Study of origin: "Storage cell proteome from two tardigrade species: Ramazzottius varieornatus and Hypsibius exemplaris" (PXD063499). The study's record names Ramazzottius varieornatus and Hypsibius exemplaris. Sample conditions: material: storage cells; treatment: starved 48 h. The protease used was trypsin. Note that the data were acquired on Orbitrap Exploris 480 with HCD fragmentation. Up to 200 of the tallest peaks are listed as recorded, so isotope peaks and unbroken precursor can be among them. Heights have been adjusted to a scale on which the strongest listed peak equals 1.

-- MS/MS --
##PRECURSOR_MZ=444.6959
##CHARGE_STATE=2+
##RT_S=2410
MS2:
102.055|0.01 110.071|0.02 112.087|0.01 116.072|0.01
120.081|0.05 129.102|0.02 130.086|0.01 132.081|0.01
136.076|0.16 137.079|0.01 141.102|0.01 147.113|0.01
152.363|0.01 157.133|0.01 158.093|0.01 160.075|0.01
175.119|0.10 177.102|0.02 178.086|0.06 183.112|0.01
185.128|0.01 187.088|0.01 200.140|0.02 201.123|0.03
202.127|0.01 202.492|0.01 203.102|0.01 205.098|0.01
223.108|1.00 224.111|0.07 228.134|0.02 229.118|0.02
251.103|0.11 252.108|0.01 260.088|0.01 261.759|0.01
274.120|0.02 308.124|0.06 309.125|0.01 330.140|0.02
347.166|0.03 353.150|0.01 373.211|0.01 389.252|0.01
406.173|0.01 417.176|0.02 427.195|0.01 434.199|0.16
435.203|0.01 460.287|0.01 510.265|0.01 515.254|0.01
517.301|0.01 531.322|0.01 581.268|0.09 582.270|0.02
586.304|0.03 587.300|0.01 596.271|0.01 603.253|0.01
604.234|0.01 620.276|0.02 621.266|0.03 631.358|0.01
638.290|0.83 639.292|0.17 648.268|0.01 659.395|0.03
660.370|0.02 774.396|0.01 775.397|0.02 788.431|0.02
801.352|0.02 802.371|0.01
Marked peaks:
175.12,y1 +R
347.17,y3 +GD
434.20,y4 +S
581.27,y5 +F
638.29,y6 +G
801.35,y7 +Y
251.10,b2 +SY
308.12,b3 +G
158.09,y1-17
330.14,y3-17
417.18,y4-17
620.28,y6-18
621.27,y6-17
223.11,a2
177.10,internal GF-28
205.10,internal GF
260.09,internal SGD
112.09,imm(R-17)
120.08,imm(F)
136.08,imm(Y)
137.08,imm(Y)+i
224.11,a2+i
252.11,b2+i
309.13,b3+i
435.20,y4+i
582.27,y5+i
639.29,y6+i
Top hit: SYGFSGDR, 0.99
Modified residues: none
Calculated mass: 887.3773 Da
Precursor mass error: -0.1 ppm
Cleavages seen: 6 of 7